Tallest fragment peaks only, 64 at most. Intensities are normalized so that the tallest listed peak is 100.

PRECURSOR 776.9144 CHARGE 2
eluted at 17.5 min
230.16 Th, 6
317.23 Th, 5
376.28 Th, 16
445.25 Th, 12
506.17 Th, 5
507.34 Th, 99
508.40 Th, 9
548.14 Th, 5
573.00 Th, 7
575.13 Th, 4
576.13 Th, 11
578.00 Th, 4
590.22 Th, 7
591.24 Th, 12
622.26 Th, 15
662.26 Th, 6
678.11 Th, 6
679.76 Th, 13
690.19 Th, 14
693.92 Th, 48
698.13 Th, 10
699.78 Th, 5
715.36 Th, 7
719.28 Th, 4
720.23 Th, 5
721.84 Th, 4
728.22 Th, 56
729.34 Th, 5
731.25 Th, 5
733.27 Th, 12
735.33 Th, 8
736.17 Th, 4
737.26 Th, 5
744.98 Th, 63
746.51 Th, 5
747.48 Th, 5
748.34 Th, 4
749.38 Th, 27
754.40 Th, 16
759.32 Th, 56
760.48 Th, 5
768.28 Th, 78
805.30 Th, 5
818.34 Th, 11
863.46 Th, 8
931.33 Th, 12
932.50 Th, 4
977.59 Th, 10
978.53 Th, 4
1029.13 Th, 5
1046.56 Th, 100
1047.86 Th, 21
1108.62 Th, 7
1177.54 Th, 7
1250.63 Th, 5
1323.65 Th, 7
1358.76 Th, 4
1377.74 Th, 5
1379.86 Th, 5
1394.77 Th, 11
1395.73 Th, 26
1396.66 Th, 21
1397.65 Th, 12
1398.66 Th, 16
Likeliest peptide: (+229.16)-SQMNQIDMK(+229.16)
Confidence: high
Modifications: a TMT 6/10/11-plex tag on the N-terminus and a TMT 6/10/11-plex tag on K9
Calculated monoisotopic mass: 1551.8155 Da
Precursor error: -0.8 ppm
Backbone bonds with an ion: 8 of 8
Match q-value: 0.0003
Source protein: Zinc finger FYVE domain-containing protein 16 (ZFYVE16, Q7Z3T8)
Residues: 559-567
Protein's organism: Homo sapiens
Observed mass: 1551.814 Da
Peak annotations: 376.28 = y1 | 507.34 = y2 | 622.26 = y3 | 735.33 = y4 | 863.46 = y5 | 977.59 = y6 | 1108.62 = y7 | 317.23 = b1 | 445.25 = b2 | 576.13 = b3 | 690.19 = b4 | 818.34 = b5 | 931.33 = b6 | 1046.56 = b7 | 1177.54 = b8 | 548.14 = a3 | 662.26 = a4 | 768.28 = p-H2O^2 | 508.40 = y2 13C | 736.17 = y4 13C | 932.50 = b6 13C | 978.53 = y6 13C

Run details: Sampled organism(s): Homo sapiens. Sample conditions: material: cells (streptavidin-enriched proximity-labeled proteins); genotype: doxycycline-inducible AT1R-APEX overexpression; extract: biotin-streptavidin enrichment; method: TMT multiplexed labeling, Orbitrap. Proteins were subjected to digestion with trypsin. The peptide ions were fragmented by CID. Fragment tolerance: 0.5 m/z.